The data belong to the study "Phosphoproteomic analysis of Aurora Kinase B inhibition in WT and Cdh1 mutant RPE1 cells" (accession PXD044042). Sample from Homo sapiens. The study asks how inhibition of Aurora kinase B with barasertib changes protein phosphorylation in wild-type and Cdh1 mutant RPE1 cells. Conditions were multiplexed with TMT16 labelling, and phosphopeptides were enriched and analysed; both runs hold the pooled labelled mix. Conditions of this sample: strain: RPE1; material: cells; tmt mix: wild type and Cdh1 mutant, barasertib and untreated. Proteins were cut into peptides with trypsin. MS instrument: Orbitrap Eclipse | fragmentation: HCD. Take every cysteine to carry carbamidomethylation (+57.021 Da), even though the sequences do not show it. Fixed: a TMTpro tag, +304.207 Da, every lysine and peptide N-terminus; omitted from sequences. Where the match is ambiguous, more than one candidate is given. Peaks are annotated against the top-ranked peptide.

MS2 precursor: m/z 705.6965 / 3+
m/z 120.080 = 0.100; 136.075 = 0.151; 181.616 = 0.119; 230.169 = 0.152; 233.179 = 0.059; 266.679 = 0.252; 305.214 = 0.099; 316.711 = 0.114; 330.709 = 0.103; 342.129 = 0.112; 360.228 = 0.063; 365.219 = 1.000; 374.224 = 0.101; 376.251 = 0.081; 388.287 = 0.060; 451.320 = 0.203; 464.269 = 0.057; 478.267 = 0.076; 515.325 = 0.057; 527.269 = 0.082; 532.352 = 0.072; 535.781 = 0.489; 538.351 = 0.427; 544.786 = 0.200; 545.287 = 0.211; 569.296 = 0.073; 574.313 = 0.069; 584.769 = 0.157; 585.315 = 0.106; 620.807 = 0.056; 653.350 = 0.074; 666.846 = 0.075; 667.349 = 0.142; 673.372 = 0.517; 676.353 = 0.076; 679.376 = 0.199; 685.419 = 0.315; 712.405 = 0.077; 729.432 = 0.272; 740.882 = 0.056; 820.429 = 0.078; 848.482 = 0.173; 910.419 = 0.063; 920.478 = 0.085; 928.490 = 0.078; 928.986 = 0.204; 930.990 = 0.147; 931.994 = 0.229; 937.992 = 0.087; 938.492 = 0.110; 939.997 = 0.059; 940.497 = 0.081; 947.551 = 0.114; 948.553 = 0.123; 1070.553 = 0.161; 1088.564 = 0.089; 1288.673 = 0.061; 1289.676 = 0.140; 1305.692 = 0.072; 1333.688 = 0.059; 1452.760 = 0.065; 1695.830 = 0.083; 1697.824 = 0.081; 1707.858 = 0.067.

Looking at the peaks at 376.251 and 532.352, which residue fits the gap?
The distance between the peaks is 156.101, which fits the residue mass of arginine (R), 156.101.

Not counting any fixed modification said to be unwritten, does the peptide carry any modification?
Yes - phosphorylation on S4.

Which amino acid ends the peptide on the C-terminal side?
K, that is, lysine.

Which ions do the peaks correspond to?
y1+ +K 451.320; y2+ +S 538.351; y3+ +F 685.419; y4+ +Y 848.482; y5+ +V 947.551; y8+ +PED 1288.673; b1+ +A 376.251; b2+ +R 532.352; b2++ 266.679; b3++ +Q 330.709; b7++ 584.769; b2-NH3+ 515.325; b4-H3PO4+ 729.432; b4-H3PO4++ 365.219; b6-H3PO4++ 478.267; b7-H3PO4+ 1070.553; b7-H3PO4++ 535.781; b8-H3PO4++ 585.315; b9-H3PO4++ 666.846; PED internal 342.129; imm(F) 120.080; imm(Y) 136.075; cleaved tag 305.214; y5+ isotope 948.553

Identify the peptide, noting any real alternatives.
ARQS(ph)PEDVYFSK, probability 99%

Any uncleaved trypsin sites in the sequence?
It contains 1, located after R2.

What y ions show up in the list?
y1, y2, y3, y4, y5 and y8.